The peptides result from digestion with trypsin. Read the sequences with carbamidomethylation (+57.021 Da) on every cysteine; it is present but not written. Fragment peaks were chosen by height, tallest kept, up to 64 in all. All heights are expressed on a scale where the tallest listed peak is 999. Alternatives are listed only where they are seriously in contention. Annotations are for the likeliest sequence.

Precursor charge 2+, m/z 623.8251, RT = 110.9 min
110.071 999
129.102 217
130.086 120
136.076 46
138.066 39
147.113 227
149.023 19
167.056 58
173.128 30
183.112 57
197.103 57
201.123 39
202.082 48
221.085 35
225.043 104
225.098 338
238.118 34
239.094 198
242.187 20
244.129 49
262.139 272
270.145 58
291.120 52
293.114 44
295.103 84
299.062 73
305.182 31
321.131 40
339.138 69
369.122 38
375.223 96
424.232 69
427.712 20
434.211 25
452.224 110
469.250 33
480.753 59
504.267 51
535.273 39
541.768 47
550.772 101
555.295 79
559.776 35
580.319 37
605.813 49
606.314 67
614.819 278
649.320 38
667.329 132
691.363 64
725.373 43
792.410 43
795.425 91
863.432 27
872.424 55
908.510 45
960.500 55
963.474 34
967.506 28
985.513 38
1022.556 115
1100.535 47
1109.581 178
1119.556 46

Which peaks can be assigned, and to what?
- 147.113: y1+
- 262.139: y2+
- 375.223: y3+
- 504.267: y4+
- 667.329: y5+
- 795.425: y6+
- 908.510: y7+
- 1022.556: y8+
- 1109.581: y9+
- 555.295: y9++
- 225.098: b2+
- 339.138: b3+
- 452.224: b4+
- 580.319: b5+
- 872.424: b7+
- 985.513: b8+
- 1100.535: b9+
- 550.772: b9++
- 129.102: y1-H2O+
- 130.086: y1-NH3+
- 244.129: y2-H2O+
- 649.320: y5-H2O+
- 321.131: b3-H2O+
- 434.211: b4-H2O+
- 725.373: b6-H2O+
- 427.712: b7-H2O++
- 967.506: b8-H2O+
- 541.768: b9-H2O++
- 197.103: a2+
- 424.232: a4+
- 614.819: prec-H2O++
- 202.082: int SN
- 242.187: int IK
- 293.114: int YE
- 110.071: immonium H
- 136.076: immonium Y

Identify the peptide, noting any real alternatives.
HSNIKYELDK
Probability: 99%
Runners-up: none

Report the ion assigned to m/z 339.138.
That peak, m/z 339.138, is b3+: the first 3 residues (HSN), charge 1+.

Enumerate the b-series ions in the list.
b2, b3, b4, b5, b7, b8 and b9.

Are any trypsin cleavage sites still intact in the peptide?
Number missed: 1, directly after K5.